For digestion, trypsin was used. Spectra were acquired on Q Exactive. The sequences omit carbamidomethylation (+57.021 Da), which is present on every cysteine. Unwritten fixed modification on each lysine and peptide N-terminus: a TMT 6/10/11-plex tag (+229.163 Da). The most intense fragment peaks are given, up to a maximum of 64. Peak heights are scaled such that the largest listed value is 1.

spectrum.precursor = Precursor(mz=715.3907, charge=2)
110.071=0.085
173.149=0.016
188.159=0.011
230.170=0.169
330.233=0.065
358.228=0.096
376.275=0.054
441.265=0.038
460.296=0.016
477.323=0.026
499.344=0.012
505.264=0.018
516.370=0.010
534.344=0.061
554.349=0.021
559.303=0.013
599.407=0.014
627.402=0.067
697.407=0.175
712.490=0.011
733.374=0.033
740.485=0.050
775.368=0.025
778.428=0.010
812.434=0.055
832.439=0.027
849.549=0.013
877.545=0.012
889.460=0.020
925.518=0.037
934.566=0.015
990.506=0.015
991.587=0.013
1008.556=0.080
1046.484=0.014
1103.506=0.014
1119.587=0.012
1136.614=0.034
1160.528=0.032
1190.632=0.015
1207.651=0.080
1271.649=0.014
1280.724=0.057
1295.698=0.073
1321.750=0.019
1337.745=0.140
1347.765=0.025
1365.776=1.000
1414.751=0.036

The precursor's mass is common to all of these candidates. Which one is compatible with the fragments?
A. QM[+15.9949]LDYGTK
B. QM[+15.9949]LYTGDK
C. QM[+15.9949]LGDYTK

A. Matched b and y ions per candidate: 9 for A, 5 for B and 6 for C.

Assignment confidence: 99%
Annotation:
376.275 y1
477.323 y2
534.344 y3
697.407 y4
812.434 y5
925.518 y6
358.228 b1
505.264 b2
733.374 b4
460.296 y2-NH3
1008.556 y7-CH4SO
441.265 b2-CH4SO
554.349 b3-CH4SO
832.439 b5-CH4SO
889.460 b6-CH4SO
990.506 b7-CH4SO
330.233 a1
230.170 cleaved tag